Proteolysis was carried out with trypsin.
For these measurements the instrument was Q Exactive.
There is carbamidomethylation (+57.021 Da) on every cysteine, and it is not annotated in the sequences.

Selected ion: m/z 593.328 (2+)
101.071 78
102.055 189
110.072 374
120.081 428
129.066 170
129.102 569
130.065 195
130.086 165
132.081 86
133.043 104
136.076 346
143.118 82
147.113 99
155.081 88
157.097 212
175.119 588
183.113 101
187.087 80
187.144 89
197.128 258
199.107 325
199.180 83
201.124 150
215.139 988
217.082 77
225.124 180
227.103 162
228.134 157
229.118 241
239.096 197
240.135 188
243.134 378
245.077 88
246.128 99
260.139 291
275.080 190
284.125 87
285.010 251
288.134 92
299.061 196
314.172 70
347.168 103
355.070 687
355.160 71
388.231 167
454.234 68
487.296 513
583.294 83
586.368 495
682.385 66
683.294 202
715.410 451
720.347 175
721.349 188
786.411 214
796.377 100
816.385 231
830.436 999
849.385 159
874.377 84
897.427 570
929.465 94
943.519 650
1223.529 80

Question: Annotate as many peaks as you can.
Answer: 175.119 = y1 +R, 388.231 = y3 +NV, 487.296 = y4 +V, 586.368 = y5 +V, 715.410 = y6 +E, 830.436 = y7 +D, 943.519 = y8 +L, 243.134 = b2 +EL, 225.124 = b2-18, 102.055 = a1, 215.139 = a2

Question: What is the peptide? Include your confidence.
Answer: ELLDEVVNVR (confidence 0.99)